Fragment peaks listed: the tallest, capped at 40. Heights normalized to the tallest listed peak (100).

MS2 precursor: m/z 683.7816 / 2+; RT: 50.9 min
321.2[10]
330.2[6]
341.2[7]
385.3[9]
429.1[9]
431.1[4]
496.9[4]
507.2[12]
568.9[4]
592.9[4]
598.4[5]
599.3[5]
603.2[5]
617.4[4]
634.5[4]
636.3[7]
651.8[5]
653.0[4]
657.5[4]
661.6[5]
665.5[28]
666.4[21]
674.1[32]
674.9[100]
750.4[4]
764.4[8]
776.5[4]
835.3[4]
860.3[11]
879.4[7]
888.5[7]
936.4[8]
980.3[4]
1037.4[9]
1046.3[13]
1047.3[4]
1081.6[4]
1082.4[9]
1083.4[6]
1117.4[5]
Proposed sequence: [Gln->pyro-Glu]-QAM[Oxidation]TGDQEWSSK, confident
Matched intensity: 52%
Order not shown by the fragments: Q1-A2, S10-K12
Interpreted peaks: y3 = 321.2 | b3 = 330.2 | b4 = 431.1 | y4 = 507.2 | y10++ = 592.9 | b6 = 603.2 | y5 = 636.3 | parent-H2O++ = 674.9 | y6 = 764.4 | b8 = 860.3 | y7 = 879.4 | y8 = 936.4 | y9 = 1037.4 | b9 = 1046.3 | b9 isotope = 1047.3

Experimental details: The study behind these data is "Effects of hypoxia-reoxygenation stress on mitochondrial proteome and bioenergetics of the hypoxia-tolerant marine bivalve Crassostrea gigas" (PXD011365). Source species: Magallana gigas. The sample: material: gill mitochondria; extract: phosphoprotein-enriched mitochondrial proteins. Digestion was done with trypsin. The fragments were produced by CID. Low-resolution MS/MS; allow 0.5 m/z on fragment masses.